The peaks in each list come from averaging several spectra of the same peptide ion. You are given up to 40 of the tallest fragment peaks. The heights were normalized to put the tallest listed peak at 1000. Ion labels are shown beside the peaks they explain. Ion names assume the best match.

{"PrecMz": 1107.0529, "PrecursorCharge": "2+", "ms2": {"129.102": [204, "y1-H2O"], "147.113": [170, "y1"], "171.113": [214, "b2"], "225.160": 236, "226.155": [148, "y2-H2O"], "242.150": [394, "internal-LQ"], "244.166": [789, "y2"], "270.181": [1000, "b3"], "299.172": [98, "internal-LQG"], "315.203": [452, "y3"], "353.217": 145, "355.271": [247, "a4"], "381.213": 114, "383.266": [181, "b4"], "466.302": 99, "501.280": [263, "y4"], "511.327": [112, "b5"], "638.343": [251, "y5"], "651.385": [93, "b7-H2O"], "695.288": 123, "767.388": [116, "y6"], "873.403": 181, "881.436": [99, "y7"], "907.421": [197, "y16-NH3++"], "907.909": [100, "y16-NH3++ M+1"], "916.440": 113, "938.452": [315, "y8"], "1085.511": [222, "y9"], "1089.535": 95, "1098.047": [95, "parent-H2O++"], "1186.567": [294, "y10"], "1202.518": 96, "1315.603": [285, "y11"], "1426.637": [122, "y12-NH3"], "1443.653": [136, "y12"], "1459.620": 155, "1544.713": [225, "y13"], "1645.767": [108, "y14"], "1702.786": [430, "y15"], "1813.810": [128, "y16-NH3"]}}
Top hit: IGVLQGTTQETFGNEHWAPK (0.99)
Calculated monoisotopic mass: 2212.0913 Da
Share of listed intensity explained: 85%

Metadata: The biological source of the sample is Escherichia coli. The technique used to fragment the peptides was HCD.